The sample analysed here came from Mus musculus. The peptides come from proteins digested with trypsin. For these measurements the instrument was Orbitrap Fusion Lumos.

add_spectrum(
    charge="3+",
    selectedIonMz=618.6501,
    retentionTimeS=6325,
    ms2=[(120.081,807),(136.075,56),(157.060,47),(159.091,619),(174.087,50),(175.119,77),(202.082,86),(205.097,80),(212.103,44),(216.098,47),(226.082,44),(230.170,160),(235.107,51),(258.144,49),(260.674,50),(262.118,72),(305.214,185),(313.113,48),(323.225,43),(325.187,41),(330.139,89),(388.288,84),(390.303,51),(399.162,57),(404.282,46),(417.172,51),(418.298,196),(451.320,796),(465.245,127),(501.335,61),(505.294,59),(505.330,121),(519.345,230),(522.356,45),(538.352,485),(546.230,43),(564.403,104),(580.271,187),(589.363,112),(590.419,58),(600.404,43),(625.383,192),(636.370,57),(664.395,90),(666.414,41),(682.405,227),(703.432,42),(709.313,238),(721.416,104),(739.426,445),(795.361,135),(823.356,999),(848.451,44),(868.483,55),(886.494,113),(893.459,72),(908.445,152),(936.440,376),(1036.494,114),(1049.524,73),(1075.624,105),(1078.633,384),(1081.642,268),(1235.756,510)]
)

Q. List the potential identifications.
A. NSQSFFSGLFGGSSK(+304.21) (99%)

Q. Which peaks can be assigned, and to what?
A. [(120.081, "immonium F"), (174.087, "a2"), (202.082, "b2"), (258.144, "int. SGL"), (260.674, "y2-H2O++"), (262.118, "int. FGG"), (305.214, "intact tag"), (313.113, "b3-NH3"), (330.139, "b3"), (399.162, "b4-H2O"), (417.172, "b4"), (451.320, "y1"), (538.352, "y2"), (546.230, "b5-H2O"), (625.383, "y3"), (664.395, "y4-H2O"), (682.405, "y4"), (721.416, "y5-H2O"), (739.426, "y5"), (868.483, "y6-H2O"), (886.494, "y6")]

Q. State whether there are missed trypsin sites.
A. The peptide contains none.